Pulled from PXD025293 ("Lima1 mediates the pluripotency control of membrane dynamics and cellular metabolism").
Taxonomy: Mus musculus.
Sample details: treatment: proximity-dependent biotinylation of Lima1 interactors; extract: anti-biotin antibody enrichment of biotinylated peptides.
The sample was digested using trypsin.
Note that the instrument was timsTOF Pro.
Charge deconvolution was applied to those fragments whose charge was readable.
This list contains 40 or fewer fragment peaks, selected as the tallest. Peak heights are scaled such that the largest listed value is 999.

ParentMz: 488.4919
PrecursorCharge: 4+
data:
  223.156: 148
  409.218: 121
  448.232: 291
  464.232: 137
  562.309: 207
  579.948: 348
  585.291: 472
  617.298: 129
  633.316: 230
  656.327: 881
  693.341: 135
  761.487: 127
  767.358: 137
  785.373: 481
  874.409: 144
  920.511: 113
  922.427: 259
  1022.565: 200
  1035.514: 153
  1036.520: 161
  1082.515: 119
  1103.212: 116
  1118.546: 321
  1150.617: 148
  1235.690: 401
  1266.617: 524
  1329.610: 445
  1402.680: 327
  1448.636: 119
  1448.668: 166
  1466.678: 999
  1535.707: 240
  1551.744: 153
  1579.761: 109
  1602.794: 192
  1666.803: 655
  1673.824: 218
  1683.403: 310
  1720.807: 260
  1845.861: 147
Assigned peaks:
ion	m/z
y3 +C[+57.0215]LR	448.232
y4 +H	585.291
y5 +A	656.327
y6 +E	785.373
y7 +H	922.427
y8 +L	1035.514
y10 +FM[+15.9949]	1329.610
y11 +H	1466.678
y12 +L	1579.761
y13 +S	1666.803
y14+++ +A	579.948
y6-H2O	767.358
y9-CH4SO	1118.546
y11-CH4SO	1402.680
y11-H2O	1448.668
y13-CH4SO	1602.794
y14-CH4SO	1673.824
y14-NH3	1720.807
internal-ASLH	409.218
y8 13C	1036.520
Plausible peptides:
* NVASLHFM[+15.9949]LHEAHC[+57.0215]LR (confident, 99%)
Modified residues: oxidation on M8 and carbamidomethylation on C14
Chemical formula: C84H131N27O23S2
Mass error: +1.7 ppm
Order taken from the database: N1-V2, F7-M8, C14-R16